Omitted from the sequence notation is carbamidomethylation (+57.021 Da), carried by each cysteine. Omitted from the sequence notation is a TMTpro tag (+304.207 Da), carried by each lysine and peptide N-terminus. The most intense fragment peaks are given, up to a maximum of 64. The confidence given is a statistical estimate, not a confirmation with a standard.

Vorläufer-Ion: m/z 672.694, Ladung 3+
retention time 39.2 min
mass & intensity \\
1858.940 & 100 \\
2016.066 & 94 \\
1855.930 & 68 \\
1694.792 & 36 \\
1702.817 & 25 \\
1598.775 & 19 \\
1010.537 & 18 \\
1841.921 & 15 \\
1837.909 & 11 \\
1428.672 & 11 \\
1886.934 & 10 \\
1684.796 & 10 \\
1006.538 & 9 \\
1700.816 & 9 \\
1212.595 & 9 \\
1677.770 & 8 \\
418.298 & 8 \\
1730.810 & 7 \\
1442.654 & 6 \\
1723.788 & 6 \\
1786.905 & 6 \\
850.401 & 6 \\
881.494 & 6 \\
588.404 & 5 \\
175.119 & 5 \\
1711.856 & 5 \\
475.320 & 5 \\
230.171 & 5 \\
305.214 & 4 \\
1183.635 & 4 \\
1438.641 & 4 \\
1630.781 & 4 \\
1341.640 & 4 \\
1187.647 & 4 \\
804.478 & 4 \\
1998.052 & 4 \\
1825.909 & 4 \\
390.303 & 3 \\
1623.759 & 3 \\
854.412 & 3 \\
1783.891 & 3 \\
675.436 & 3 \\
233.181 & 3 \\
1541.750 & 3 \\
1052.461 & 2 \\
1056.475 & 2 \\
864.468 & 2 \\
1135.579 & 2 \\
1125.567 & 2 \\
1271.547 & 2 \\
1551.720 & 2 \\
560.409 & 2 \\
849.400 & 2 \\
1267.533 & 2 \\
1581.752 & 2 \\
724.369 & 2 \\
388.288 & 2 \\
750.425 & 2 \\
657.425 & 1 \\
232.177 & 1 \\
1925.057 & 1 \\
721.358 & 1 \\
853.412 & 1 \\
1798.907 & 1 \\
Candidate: LGLSESDENCKR
Confidence: confident
Competing matches: n/a
Elemental formula: C71[13C]14H144N20[15N]4O29S; Monoisotopic mass: 2015.0603 Da; Matched intensity: 36%; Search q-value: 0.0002; Residues the ladder does not order: N9-K11
Fragment matches: y1 = 175.119; y4 = 881.494; y5 = 1010.537; y6 = 1125.567; y7 = 1212.595; y8 = 1341.640; y9 = 1428.672; y10 = 1541.750; y11 = 1598.775; b1 = 418.298; b2 = 475.320; b3 = 588.404; b4 = 675.436; b5 = 804.478; b7 = 1006.538; b8 = 1135.579; y3-NH3 = 750.425; y4-NH3 = 864.468; y11-NH3 = 1581.752; b4-H2O = 657.425; a1 = 390.303; a3 = 560.409; prec = 2016.066; whole tag = 305.214

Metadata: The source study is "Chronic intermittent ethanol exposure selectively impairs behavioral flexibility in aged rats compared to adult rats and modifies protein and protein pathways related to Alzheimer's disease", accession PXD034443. Species of origin: Rattus norvegicus. Experimental condition: material: hippocampus; time: aged (70 weeks old at start); tmt mix: ethanol gavage and water gavage rats; fraction: 1. Enzyme used for proteolysis: trypsin. The instrument in this experiment was Q Exactive HF.